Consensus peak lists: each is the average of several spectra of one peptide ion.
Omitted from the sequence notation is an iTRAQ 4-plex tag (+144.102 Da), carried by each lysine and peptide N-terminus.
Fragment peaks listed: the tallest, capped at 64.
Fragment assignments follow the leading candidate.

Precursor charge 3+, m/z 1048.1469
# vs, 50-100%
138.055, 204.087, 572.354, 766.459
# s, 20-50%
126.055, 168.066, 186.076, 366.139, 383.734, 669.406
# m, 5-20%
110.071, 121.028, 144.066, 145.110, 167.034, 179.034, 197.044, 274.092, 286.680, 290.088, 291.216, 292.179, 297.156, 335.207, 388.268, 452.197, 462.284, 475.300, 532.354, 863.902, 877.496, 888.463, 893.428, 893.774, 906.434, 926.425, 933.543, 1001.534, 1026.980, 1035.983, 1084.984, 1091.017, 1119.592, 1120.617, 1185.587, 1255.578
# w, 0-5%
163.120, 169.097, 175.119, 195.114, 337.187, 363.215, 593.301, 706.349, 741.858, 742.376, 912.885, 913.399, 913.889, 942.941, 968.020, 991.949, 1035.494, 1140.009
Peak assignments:
291.216: y1 +K
475.300: y3 +PS
572.354: y4 +P
286.680: y4^2
669.406: y5 +P
335.207: y5^2
766.459: y6 +P
383.734: y6^2
292.179: b1 +F
888.463: b6
877.496: y7-NH3
593.301: b9-H3PO4^2
1140.009: b19-H3PO4^2
169.097: int. PA
195.114: int. PP
297.156: int. PAQ
145.110: whole tag
Best hit: FPVREDLS[Phospho]DVT[Phospho]DEDTGPAQPPPPSK (0.60) or FPVREDLS[Phospho]DVTDEDT[Phospho]GPAQPPPPSK (0.40)
Taxon: Mus musculus

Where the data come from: Derived from Mus musculus. Fragmentation: HCD.